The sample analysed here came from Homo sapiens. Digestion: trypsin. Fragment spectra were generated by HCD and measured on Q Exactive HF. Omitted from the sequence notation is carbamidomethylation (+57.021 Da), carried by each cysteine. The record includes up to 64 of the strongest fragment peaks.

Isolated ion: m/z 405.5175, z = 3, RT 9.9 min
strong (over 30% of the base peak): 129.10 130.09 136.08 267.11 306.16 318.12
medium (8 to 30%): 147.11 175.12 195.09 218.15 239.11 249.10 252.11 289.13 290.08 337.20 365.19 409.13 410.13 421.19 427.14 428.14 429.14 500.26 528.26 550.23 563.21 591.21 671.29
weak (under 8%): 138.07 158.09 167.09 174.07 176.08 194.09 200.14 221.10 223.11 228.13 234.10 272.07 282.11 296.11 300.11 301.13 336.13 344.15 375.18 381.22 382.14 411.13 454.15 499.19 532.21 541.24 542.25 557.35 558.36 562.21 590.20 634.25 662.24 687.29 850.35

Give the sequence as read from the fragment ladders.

The precursor appears at m/z 405.5175 with charge 3+; its neutral mass is 1213.531 Da.

Beginning at water plus a proton (19.018), read the y ions from the C-terminus:
y1 175.12: +156.10 = R
y2 306.16: +131.04 = M
y3 421.19: +115.03 = perhaps D
y4 550.23: +129.04 = E
y5 687.29: +137.06 = H
y6 850.35: +163.06 = Y
What remains between the final y ion and the whole peptide (MH+)? 364.19 = an open gap

b series, read from the N-terminus, beginning at a proton (1.007):
b2 195.09: +194.08 = a gap, perhaps G + H
b3 252.11: +57.02 = G
b4 365.19: +113.08 = L/I
b5 528.26: +163.07 = Y

That gives <gap 194.08>GLYHE<gap 115.03>MR; these steps do not settle the rest. I and L are not distinguished.

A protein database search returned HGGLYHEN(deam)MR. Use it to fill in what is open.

194.08 = HG (calculated 194.080)
115.03 = N(deam) (calculated 115.027)
Calculated mass 1213.530 Da; observed 1213.531 Da.

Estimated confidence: high
Peak assignments: 136.08 imm(Y) | 158.09 y1-NH3 | 167.09 a2 | 175.12 y1 | 195.09 b2 | 228.13 int(GGL) | 234.10 b3-H2O | 239.11 int(HE-CO) | 249.10 int(HE-H2O) | 252.11 b3 | 267.11 int(HE) | 289.13 y2-NH3 | 301.13 int(YH) | 306.16 y2 | 337.20 a4 | 344.15 y5^2+ | 365.19 b4 | 382.14 int(HEN(deam)) | 421.19 y3 | 500.26 a5 | 528.26 b5 | 532.21 y4-H2O | 550.23 y4 | 687.29 y5 | 850.35 y6